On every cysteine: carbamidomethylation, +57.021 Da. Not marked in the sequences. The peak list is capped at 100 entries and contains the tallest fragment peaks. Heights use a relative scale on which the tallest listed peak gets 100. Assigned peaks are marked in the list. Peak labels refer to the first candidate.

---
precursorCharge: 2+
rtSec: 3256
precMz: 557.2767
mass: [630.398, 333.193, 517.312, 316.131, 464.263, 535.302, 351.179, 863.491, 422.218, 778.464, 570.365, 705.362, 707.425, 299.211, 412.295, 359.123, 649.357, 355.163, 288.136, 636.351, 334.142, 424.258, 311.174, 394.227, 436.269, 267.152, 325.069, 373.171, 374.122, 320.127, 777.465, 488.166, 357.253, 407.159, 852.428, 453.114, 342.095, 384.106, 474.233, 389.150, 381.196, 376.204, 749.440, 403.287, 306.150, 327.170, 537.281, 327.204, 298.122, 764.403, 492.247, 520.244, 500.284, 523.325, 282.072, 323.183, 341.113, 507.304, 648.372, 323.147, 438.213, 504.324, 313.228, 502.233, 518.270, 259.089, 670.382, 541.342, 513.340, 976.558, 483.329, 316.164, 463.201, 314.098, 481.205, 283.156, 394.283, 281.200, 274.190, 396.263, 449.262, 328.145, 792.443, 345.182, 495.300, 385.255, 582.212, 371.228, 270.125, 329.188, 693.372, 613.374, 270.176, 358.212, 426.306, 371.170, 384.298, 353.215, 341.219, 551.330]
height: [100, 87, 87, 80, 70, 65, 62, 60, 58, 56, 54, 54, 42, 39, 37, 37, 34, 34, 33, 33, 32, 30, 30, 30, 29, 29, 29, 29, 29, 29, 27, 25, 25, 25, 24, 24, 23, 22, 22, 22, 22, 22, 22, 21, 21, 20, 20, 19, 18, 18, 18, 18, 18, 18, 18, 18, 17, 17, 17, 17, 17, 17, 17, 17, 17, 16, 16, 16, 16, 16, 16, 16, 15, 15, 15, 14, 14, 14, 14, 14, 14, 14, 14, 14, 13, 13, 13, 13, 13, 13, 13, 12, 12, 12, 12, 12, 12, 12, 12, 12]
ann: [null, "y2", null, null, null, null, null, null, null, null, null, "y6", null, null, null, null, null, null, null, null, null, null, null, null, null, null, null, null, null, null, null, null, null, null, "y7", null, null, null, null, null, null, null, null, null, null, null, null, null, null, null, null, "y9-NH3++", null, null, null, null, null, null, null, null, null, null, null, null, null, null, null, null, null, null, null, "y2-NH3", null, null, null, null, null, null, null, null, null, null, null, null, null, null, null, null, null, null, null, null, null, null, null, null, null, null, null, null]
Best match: GGFFGDSIKW, probability 55%

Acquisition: Source organism: Hordeum vulgare. Experimental condition: strain: Morex. Proteolytic enzyme: trypsin. The spectra were recorded on maXis.